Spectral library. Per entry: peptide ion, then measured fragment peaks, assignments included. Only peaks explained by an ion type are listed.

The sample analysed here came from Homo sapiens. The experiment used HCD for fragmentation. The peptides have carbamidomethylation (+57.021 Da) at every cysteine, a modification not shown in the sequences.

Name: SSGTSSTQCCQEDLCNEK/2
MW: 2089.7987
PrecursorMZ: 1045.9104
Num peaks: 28
147.113 8 y1
175.071 7 b2
214.083 7 b3-H2O
258.146 7 y2-H2O
276.155 9 y2
315.130 12 b4-H2O
333.141 10 b4
390.199 37 y3
402.164 19 b5-H2O
489.192 8 b6-H2O
533.206 6 y4-NH3
550.230 79 y4
663.314 56 y5
733.276 7 y11-H2O^2
733.781 7 y11-H2O^2 M+1
778.341 49 y6
836.328 8 y13^2
907.382 56 y7
1035.439 24 y8
1178.441 7 y9-NH3
1195.474 60 y9
1338.475 22 y10-NH3
1355.503 100 y10
1466.530 26 y11-NH3
1483.560 29 y11
1584.603 28 y12
1671.634 24 y13
1758.674 11 y14
Estimated probability: 99%

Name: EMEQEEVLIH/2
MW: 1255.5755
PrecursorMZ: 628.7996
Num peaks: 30
110.073 12 imm H
156.078 88 y1
233.097 61 a2
240.100 33 EQ-H2O internal
243.082 47 b2-H2O
258.110 39 EQ internal
261.092 36 b2
269.163 43 y2
369.143 13 EQE-H2O internal
372.125 35 b3-H2O
382.248 100 y3
387.154 12 EQE internal
389.152 19 MEQ internal
390.134 13 b3
425.230 23 y7-H2O^2
434.236 17 y7^2
481.317 47 y4
490.246 23 y8-NH3^2
498.758 15 y8^2
500.184 20 b4-H2O
564.279 12 y9^2
592.352 10 y5-H2O
610.361 64 y5
721.395 14 y6-H2O
739.404 80 y6
758.271 14 b6-H2O
850.440 29 y7-NH3
867.464 40 y7
978.496 12 y8-H2O
996.508 46 y8
Estimated probability: 99%

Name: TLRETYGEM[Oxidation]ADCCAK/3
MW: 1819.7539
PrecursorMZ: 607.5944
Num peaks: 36
102.056 18 imm E
129.103 22 y1-H2O
130.086 9 y1-NH3
133.043 4 imm C(cam)
136.076 47 imm Y
147.113 18 y1
187.072 15 GE internal
187.145 23 a2
215.140 8 b2
218.150 9 y2
316.096 8 GEM[Oxidation]-H2O internal
334.107 17 GEM[Oxidation] internal
371.241 10 b3
378.182 17 y3
404.160 30 y7-CH4SO^2
436.160 12 y7^2
466.728 4 b8-H2O^2
475.734 4 b8^2
500.283 6 b4
538.212 52 y4
573.337 9 a5
583.320 9 b5-H2O
586.260 52 precursor-CH4SO^3
601.331 33 b5
653.239 67 y5
724.276 95 y6
736.399 23 a6
764.394 36 b6
793.420 7 a7
807.313 28 y7-CH4SO
821.416 54 b7
871.312 26 y7
922.466 26 a8
950.459 100 b8
993.375 4 y9-CH4SO
1057.370 7 y9
Estimated probability: 99%

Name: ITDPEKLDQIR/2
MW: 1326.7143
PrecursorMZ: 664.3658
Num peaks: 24
101.071 21 imm Q
102.055 7 imm E
158.093 9 y1-NH3
175.120 55 y1
185.093 9 DP-CO internal
187.145 39 a2
197.129 18 b2-H2O
199.108 34 PE-CO internal
213.088 7 DP internal
215.140 18 b2
217.083 9 TD internal
227.104 40 PE internal
288.205 14 y2
312.156 15 b3-H2O
355.200 14 PEK internal
416.263 49 y3
468.285 8 PEKL internal
531.291 27 y4
583.310 11 PEKLD internal
644.375 68 y5
772.473 72 y6
901.516 32 y7
998.566 100 y8
1113.588 21 y9
Estimated probability: 99%

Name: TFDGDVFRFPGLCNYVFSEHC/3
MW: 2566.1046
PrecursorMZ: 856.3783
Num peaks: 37
102.055 4 imm E
110.072 18 imm H
120.081 29 imm F
133.043 4 imm C(cam)
136.076 9 imm Y
143.118 4 GL-CO internal
171.113 5 GL internal
179.049 4 y1
221.129 100 a2
249.124 18 b2
263.104 5 FD internal
267.109 4 EH internal
274.122 4 LC internal
316.108 31 y2
354.142 4 SEH internal
364.150 8 b3
427.140 5 y3-H2O
501.210 5 FSEH internal
532.182 16 y4
536.200 4 b5
679.251 28 y5
778.318 15 y6
938.441 5 b8
941.381 7 y7
966.931 11 y15^2
1016.467 9 y16^2
1055.421 7 y8
1057.505 6 a9
1085.505 7 b9
1102.487 14 y18^2
1151.492 8 y19-NH3^2
1160.002 27 y19^2
1215.451 7 y9
1239.581 5 b11
1324.667 4 a12
1352.661 5 b12
1482.611 4 y12
Estimated probability: 99%